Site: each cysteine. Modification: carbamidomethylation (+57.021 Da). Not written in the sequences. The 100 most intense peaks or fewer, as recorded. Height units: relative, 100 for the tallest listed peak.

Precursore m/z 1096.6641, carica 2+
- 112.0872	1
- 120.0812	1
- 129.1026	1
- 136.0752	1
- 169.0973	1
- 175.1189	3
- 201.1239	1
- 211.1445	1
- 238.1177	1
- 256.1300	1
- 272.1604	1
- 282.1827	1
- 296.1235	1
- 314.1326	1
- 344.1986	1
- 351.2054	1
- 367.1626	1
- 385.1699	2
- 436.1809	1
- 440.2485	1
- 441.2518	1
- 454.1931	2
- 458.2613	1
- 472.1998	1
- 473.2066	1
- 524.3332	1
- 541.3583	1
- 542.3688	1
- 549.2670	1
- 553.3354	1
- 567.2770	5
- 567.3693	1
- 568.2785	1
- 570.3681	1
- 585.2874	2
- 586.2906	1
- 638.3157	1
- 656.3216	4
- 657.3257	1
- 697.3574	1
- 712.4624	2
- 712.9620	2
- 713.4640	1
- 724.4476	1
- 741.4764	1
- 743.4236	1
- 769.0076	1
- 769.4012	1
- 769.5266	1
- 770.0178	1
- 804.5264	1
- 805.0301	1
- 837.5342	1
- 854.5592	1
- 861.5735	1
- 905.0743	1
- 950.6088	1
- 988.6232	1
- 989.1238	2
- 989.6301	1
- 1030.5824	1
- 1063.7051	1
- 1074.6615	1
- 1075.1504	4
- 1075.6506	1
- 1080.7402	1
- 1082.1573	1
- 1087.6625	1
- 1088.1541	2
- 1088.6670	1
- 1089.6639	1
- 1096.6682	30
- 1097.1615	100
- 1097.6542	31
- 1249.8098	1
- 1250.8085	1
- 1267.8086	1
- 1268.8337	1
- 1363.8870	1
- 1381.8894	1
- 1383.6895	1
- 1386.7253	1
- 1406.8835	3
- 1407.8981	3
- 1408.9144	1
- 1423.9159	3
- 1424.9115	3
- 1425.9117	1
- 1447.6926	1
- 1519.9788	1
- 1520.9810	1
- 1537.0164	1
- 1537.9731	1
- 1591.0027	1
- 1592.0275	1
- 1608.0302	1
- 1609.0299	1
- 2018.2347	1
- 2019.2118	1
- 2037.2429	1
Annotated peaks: y1 +R 175.1189 | y4 +PLR 541.3583 | y6 +TV 741.4764 | y7 +L 854.5592 | y9 +LI 1080.7402 | y12 +PFV 1423.9159 | y12++ 712.4624 | y13 +L 1537.0164 | y13++ 769.0076 | y14 +A 1608.0302 | y14++ 804.5264 | y18++ 988.6232 | b3 +[Formyl]-STP 314.1326 | b4 +A 385.1699 | b5 +S 472.1998 | b6 +L 585.2874 | b7 +A 656.3216 | b8 +L 769.4012 | b19 2018.2347 | y4-NH3 524.3332 | y6-NH3 724.4476 | y7-NH3 837.5342 | y8-NH3 950.6088 | y9-NH3 1063.7051 | y12-NH3 1406.8835 | y13-NH3 1519.9788 | y14-NH3 1591.0027 | b3-H2O 296.1235 | b4-H2O 367.1626 | b5-H2O 454.1931 | b6-H2O 567.2770 | b7-H2O 638.3157 | parent-H2O++ 1087.6625 | parent-NH3++ 1088.1541 | parent++ 1096.6682 | int(PA) 169.0973 | int(SL) 201.1239 | int(LP) 211.1445 | int(PAS-H2O) 238.1177 | int(PAS) 256.1300 | int(ASL) 272.1604 | int(ALP) 282.1827 | int(PFV) 344.1986 | int(PASLA) 440.2485 | int(PASLAL) 553.3354 | int(PFVLI) 570.3681 | imm R-NH3 112.0872 | imm F 120.0812 | int(PASLA) isotope 441.2518 | b5 isotope 473.2066 | b6-H2O isotope 568.2785 | b6 isotope 586.2906 | b7 isotope 657.3257 | y12++ isotope 712.9620 | y12++ 2nd isotope 713.4640 | y14++ isotope 805.0301 | y18++ isotope 989.1238 | y18++ 2nd isotope 989.6301 | y12-NH3 isotope 1407.8981 | y12 isotope 1424.9115 | y12 2nd isotope 1425.9117 | y13-NH3 isotope 1520.9810 | y14 isotope 1609.0299
Candidate: [Formyl]-STPASLALPFVLILTVPLRR (confidence 85%)
Formula: C103H174N26O26
Calculated monoisotopic mass: 2191.3093 Da
Precursor mass error: +2.0 ppm
Intensity explained: 38%
Backbone bonds with an ion: 12 of 19
Protein match: Band 3 anion transport protein (Slc4a1, P04919)
Position in protein: 870-889

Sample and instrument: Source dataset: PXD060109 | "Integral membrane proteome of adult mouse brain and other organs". The sample under study is from Mus musculus. Sample conditions: genotype: wild type; material: heart; extract: integral membrane fraction (carbonate-extracted); time: adult. For digestion, trypsin was used.